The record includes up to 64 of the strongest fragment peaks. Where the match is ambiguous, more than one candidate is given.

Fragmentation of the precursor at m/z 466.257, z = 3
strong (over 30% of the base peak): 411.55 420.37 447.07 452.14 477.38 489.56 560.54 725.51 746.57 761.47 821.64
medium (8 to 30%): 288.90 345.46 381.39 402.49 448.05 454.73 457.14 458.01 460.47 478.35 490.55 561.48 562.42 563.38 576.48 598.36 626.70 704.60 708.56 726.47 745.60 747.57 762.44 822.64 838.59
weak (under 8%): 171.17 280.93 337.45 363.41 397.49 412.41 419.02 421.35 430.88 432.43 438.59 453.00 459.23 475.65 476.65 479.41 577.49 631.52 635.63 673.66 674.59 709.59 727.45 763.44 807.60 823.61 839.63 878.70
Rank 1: GSIHDVVLVGGSTR
Certainty: secure, 99%
PTMs: none
Elemental formula: C59H101N19O20
Theoretical neutral mass: 1395.7470 Da
Matched intensity: 40%
Backbone bonds with an ion: 5 of 13
Fragment assignments: 288.90: y6++, 345.46: y7++, 363.41: y3, 411.55: b8++, 420.37: y4, 421.35: y4 isotope, 452.14: b9-H2O++, 477.38: y5, 478.35: y5 isotope, 489.56: b10++, 576.48: y6, 577.49: y6 isotope, 708.56: b7, 709.59: b7 isotope, 821.64: b8, 822.64: b8 isotope

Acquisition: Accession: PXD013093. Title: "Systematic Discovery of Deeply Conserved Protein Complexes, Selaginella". Source organism: Selaginella moellendorffii. Experimental condition: run type: fraction series; material: green tissue; extract: native protein extract, size exclusion chromatography; fraction: SEC fraction 20. The peptides come from proteins digested with trypsin. Acquired on Orbitrap Fusion Lumos. Low-resolution MS/MS; allow 0.5 m/z on fragment masses.